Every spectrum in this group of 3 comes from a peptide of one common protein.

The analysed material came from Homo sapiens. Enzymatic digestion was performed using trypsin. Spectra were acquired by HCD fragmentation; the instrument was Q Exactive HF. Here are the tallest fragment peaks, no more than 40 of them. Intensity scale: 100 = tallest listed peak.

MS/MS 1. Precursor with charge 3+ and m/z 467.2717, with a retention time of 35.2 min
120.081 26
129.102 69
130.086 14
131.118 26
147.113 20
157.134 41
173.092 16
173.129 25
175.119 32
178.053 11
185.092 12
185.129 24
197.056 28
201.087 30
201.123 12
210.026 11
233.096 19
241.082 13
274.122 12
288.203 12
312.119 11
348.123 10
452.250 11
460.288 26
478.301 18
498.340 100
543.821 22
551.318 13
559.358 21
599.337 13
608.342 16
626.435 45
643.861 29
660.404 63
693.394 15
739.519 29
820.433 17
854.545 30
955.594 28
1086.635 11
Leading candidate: IAEMTDIKPILR
Conf.: 99%
Annotation: y(4) = 498.340 | y(5) = 626.435 | a(2) = 157.134 | y(1) = 175.119 | y(7) = 854.545 | AE internal = 201.087 | y(11)++ = 643.861 | y(6) = 739.519 | y(8) = 955.594 | b(2) = 185.129 | y(9)++ = 543.821 | MT internal = 233.096 | y(8)++ = 478.301 | AE-CO internal = 173.092 | y(10)++ = 608.342 | y(10)-H2O++ = 599.337 | y(2) = 288.203 | y(9) = 1086.635 | MTD internal = 348.123

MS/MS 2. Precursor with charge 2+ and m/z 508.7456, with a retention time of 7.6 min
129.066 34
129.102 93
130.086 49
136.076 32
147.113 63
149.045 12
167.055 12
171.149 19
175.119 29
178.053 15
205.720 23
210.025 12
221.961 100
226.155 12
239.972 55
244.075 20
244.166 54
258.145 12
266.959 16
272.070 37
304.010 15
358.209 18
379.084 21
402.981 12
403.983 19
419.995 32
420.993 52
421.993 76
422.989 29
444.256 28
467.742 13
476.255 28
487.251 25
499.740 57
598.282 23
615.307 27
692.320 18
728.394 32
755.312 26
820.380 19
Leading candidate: QC(+57.02)LQENPK
Conf.: 99%
Annotation: y(1)-H2O = 129.102 | y(1) = 147.113 | prec-H2O++ = 499.740 | y(2) = 244.166 | y(1)-NH3 = 130.086 | b(2)-NH3 = 272.070 | y(6) = 728.394 | y(5) = 615.307 | b(6)-H2O = 755.312 | y(4) = 487.251 | y(5)-NH3 = 598.282 | y(3) = 358.209 | y(2)-H2O = 226.155

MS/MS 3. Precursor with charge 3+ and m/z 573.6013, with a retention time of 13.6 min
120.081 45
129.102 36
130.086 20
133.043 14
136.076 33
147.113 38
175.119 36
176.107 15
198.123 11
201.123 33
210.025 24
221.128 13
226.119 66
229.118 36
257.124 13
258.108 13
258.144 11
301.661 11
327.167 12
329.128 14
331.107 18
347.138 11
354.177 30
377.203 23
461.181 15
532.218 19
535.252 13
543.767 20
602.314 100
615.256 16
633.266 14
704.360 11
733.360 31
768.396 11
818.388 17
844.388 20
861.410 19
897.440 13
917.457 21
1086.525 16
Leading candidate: C(+57.02)SVNATPQQMPQTEK
Conf.: 99%
Annotation: y(5) = 602.314 | PQ internal = 226.119 | y(1) = 147.113 | y(1)-H2O = 129.102 | y(6) = 733.360 | PQQ internal = 354.177 | y(3) = 377.203 | y(7)-NH3 = 844.388 | y(1)-NH3 = 130.086 | y(9)++ = 543.767 | b(5) = 532.218 | y(7) = 861.410 | y(9) = 1086.525 | b(6)-H2O = 615.256 | b(4) = 461.181 | b(3)-H2O = 329.128 | a(1) = 133.043 | b(6) = 633.266 | y(9)-NH3++ = 535.252 | QQ internal = 257.124 | TPQ internal = 327.167 | PQ-CO internal = 198.123 | b(3) = 347.138 | y(5)++ = 301.661 | y(2)-H2O = 258.144

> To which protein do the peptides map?
Presequence protease, mitochondrial (PITRM1, Q5JRX3).

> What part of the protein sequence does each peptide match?
QCLQENPK (476-483), IAEMTDIKPILR (752-763), CSVNATPQQMPQTEK (780-794).

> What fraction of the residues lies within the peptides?
35 of 1037 residues covered (3%).